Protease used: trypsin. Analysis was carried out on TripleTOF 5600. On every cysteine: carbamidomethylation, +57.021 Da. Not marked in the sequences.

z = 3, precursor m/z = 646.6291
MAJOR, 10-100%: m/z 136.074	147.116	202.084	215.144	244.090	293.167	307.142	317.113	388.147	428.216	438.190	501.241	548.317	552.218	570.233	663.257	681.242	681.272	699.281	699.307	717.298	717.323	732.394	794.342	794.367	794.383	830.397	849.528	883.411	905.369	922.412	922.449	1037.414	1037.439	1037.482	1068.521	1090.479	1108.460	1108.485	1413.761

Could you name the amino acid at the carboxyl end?
Lysine, symbol K.

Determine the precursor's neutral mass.
First m/z − 1.00728, then × 3: 1936.865 Da.

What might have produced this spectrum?
NSDAISELADQLENMCK 0.99

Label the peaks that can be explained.
y1: 147.12
y2: 307.14
y3: 438.19
y4: 552.22
y5: 681.27
y6: 794.34
y7: 922.41
y8: 1037.44
y9: 1108.49
b2: 202.08
b3: 317.11
b4: 388.15
b7: 717.30
b8: 830.40
y5-H2O: 663.26
y7-NH3: 905.37
y9-H2O: 1090.48
b7-H2O: 699.31
b9-H2O: 883.41
internal LADQ: 428.22

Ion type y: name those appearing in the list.
y1, y2, y3, y4, y5, y6, y7, y8 and y9.

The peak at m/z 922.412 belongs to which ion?
The annotation at m/z 922.412 is y7, which stands for the last 7 residues (QLENMCK), charge 1+.

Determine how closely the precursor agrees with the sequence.
The calculated value is m/z 646.6242, and the resulting error is +7.6 ppm.

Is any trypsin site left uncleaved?
No, none.